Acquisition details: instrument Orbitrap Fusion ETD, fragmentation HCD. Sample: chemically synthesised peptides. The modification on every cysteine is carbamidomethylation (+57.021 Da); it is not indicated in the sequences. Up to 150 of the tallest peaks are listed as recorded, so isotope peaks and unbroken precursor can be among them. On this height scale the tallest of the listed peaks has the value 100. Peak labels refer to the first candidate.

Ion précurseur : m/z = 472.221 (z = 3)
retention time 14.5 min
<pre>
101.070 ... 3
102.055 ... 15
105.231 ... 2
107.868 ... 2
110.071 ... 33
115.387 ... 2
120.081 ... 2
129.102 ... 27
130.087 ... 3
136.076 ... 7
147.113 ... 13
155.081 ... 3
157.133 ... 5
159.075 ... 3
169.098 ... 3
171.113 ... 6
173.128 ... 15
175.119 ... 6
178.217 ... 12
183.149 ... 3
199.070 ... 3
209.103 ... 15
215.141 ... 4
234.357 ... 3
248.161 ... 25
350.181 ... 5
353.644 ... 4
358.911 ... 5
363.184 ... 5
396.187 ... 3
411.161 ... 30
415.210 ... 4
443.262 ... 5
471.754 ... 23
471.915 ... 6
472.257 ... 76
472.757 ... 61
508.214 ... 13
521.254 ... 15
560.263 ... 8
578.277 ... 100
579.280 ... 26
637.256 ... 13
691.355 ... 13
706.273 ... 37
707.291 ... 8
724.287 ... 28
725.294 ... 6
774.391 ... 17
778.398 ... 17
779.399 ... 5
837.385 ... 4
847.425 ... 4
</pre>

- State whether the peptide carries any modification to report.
  Negative.

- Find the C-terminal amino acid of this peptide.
  K, lysine.

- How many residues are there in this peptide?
  14 residues in total.

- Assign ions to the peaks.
  147.11 y1+, 248.16 y2+, 363.18 y3+, 521.25 y5+, 578.28 y6+, 691.36 y7+, 778.40 y8+, 560.26 y11++, 209.10 b2+, 411.16 b4+, 508.21 b5+, 637.26 b6+, 724.29 b7+, 837.39 b8+, 129.10 y1-H2O+, 130.09 y1-NH3+, 706.27 b7-H2O+, 353.64 b7-H2O++, 159.08 internal GT, 171.11 internal LG, 102.06 imm E, 110.07 imm H, 579.28 y6+ isotope, 725.29 b7+ isotope, 779.40 y8+ isotope

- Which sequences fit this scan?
  - AHSDPESLGGTDTK - 99%

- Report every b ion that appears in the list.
  b2, b4, b5, b6, b7 and b8.

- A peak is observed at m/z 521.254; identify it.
  The peak at m/z 521.254 is assigned to y5+, which represents the last 5 residues (GTDTK), charge 1+.